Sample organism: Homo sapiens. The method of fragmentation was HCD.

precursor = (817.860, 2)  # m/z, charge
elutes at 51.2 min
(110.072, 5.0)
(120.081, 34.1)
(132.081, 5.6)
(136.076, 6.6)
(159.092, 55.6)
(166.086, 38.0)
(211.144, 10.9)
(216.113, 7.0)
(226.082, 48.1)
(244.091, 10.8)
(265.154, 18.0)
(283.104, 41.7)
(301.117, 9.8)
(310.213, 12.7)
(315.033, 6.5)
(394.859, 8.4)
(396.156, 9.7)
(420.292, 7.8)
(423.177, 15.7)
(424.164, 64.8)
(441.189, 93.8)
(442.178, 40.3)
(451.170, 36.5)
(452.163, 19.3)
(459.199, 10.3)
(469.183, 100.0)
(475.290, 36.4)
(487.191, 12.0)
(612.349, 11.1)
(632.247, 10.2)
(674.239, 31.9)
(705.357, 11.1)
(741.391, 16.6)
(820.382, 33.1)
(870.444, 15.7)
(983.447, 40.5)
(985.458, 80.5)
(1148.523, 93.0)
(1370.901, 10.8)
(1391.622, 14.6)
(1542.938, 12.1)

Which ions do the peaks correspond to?
110.072 [immonium H], 120.081 [immonium F], 136.076 [immonium Y], 159.092 [immonium W], 166.086 [y1+], 211.144 [internal PL], 226.082 [b2-H2O+], 244.091 [b2+], 265.154 [y2+], 283.104 [b3-H2O+], 301.117 [b3+], 310.213 [internal PLV], 459.199 [a4+], 469.183 [b4-H2O+], 475.290 [y4+], 487.191 [b4+], 612.349 [y5+], 632.247 [b5-H2O+], 741.391 [y6+], 985.458 [y8+], 1148.523 [y9+], 1391.622 [y11+]

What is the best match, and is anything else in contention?
ENGWYDEEHPLVF [secure, 99%]